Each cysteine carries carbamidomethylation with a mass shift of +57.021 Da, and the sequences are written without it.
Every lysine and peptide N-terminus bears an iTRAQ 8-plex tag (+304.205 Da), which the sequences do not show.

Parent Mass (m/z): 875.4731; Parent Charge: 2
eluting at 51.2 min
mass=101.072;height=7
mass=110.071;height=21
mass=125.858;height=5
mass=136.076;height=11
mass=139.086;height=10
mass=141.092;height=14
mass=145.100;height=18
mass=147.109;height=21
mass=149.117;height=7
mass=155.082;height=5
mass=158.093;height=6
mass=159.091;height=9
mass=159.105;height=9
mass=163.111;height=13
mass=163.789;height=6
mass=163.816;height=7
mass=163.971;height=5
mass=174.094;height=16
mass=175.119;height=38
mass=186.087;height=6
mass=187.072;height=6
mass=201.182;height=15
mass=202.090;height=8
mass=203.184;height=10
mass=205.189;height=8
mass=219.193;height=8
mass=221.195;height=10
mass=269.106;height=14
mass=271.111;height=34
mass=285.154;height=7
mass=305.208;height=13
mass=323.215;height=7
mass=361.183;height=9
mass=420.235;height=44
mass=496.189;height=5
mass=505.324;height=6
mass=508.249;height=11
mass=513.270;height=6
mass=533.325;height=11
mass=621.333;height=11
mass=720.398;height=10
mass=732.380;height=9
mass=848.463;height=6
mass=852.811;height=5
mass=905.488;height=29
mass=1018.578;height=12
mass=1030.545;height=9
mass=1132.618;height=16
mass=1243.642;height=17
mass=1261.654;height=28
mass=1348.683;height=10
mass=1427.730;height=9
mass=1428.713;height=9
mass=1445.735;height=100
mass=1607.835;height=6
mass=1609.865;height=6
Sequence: PSENLGQVLFGER
Certainty: high, 99%
Not ruled out: n/a
Modifications: only the fixed ones | Formula: C70[13C]7H124N21[15N]O24 | Theoretical neutral mass: 1748.9364 Da | Mass error: -2.7 ppm | Explained intensity: 31% | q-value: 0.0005 | Precursor neutral mass: 1748.932 Da | Residues the ladder does not order: G11-E12
Fragment matches: {"immonium Q": 101.072, "y(1)-NH3": 158.093, "y(1)": 175.119, "internal NLG": 285.154, "y(3)": 361.183, "y(4)": 508.249, "y(5)": 621.333, "y(6)": 720.398, "b(4)": 732.380, "y(7)": 848.463, "y(8)": 905.488, "y(9)": 1018.578, "b(7)": 1030.545, "y(10)": 1132.618, "y(11)-H2O": 1243.642, "y(11)": 1261.654, "y(12)": 1348.683}

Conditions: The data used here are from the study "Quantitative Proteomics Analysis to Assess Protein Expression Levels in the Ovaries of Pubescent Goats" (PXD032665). The sample was prepared from Capra hircus. Conditions of this sample: strain: Anhui white goat; material: ovary; itraq mix: prepubertal and pubertal ovaries. The proteins had been digested by trypsin. Instrument of acquisition: Q Exactive HF.